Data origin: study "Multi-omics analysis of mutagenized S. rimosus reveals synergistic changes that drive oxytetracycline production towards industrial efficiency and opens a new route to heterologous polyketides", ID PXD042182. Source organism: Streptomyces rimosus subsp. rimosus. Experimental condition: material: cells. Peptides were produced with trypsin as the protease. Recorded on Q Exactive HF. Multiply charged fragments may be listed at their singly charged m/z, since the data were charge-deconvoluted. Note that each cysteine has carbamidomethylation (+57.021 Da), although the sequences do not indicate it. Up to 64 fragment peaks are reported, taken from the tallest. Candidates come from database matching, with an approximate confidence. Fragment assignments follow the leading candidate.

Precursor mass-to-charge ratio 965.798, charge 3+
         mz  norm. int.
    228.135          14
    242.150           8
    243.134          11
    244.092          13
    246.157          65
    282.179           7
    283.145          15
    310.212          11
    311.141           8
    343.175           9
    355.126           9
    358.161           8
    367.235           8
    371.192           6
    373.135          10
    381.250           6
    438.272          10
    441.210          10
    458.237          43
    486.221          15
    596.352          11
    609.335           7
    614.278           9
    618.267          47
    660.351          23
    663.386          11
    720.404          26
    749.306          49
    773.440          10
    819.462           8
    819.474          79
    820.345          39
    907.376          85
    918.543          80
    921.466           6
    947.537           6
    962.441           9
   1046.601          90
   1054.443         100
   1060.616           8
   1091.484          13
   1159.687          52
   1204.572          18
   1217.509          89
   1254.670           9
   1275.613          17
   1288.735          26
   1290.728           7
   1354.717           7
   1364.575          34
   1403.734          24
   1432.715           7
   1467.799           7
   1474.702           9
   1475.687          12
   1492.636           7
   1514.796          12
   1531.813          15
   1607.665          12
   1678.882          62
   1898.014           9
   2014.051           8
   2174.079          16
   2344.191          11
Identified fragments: 246.157: y2 +AR | 458.237: y4 +PD | 618.267: y5 +C | 749.306: y6 +M | 820.345: y7 +A | 907.376: y8 +S | 1054.443: y9 +F | 1217.509: y10 +Y | 1364.575: y11 +F | 1492.636: y12 +Q | 1607.665: y13 +D | 310.212: b3 +VPL | 381.250: b4 +A | 438.272: b5 +G | 663.386: b7 +PQ | 720.404: b8 +G | 819.474: b9 +V | 918.543: b10 +V | 1046.601: b11 +Q | 1159.687: b12 +L | 1288.735: b13 +E | 1531.813: b15 +DQ | 1678.882: b16 +F | 343.175: y3-H2O | 441.210: y4-NH3 | 1514.796: b15-NH3 | 228.135: internal VQ | 242.150: internal QL | 243.134: internal LE | 244.092: internal DQ | 282.179: internal PLA | 283.145: internal FY-CO | 311.141: internal FY | 355.126: internal EDQ-H2O | 358.161: internal LED | 371.192: internal QLE | 373.135: internal EDQ | 486.221: internal QLED | 609.335: internal PQGVVQ
Ranked matches: {"VPLAGPQGVVQLEDQFYFSAMCPDAR": "almost certain"}
Chemical formula: C129H195N33O39S2
Calculated monoisotopic mass: 2894.3731 Da
Intensity explained: 82%
Bond coverage: 20 of 25
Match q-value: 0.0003
Stretches of unproven order: V1-L3, P6-Q7, P23-D24, A25-R26